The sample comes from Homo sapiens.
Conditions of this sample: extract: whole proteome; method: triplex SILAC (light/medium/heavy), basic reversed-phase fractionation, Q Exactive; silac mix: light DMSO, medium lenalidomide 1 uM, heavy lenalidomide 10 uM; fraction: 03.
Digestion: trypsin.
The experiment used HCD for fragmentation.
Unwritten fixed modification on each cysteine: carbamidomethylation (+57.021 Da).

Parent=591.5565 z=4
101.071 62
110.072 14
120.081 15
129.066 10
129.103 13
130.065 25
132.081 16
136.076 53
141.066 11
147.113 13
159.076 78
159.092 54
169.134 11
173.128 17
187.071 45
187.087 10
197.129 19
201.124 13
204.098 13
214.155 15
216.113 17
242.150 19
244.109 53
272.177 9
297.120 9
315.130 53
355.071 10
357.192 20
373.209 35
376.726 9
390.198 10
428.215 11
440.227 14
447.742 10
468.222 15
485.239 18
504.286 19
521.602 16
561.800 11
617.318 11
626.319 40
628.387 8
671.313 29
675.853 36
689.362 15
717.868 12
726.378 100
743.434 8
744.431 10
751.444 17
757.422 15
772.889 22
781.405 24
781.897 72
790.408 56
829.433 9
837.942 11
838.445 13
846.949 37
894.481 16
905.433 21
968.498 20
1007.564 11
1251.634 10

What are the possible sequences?
DAQIGWIQTVEDLHERVPEK (confidence 99%)

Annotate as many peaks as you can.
[(147.113, "y1"), (373.209, "y3"), (757.422, "y6"), (894.481, "y7"), (447.742, "y7^2+"), (1007.564, "y8"), (504.286, "y8^2+"), (561.800, "y9^2+"), (1251.634, "y10"), (626.319, "y10^2+"), (675.853, "y11^2+"), (726.378, "y12^2+"), (790.408, "y13^2+"), (846.949, "y14^2+"), (968.498, "y16^2+"), (187.071, "b2"), (315.130, "b3"), (428.215, "b4"), (485.239, "b5"), (671.313, "b6"), (129.103, "y1-H2O"), (617.318, "y10-H2O^2+"), (717.868, "y12-NH3^2+"), (781.405, "y13-H2O^2+"), (781.897, "y13-NH3^2+"), (837.942, "y14-H2O^2+"), (838.445, "y14-NH3^2+"), (297.120, "b3-H2O"), (159.076, "a2"), (169.134, "int. VP-CO"), (173.128, "int. TV-CO"), (197.129, "int. VP"), (201.124, "int. TV"), (214.155, "int. QI-CO"), (216.113, "int. GW-CO"), (242.150, "int. QI"), (244.109, "int. GW"), (357.192, "int. IGW"), (101.071, "immonium Q"), (110.072, "immonium H"), (159.092, "immonium W")]

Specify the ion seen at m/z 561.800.
Ion: y9^2+. m/z: 561.800. Corresponds to the last 9 residues (DLHERVPEK), charge 2+.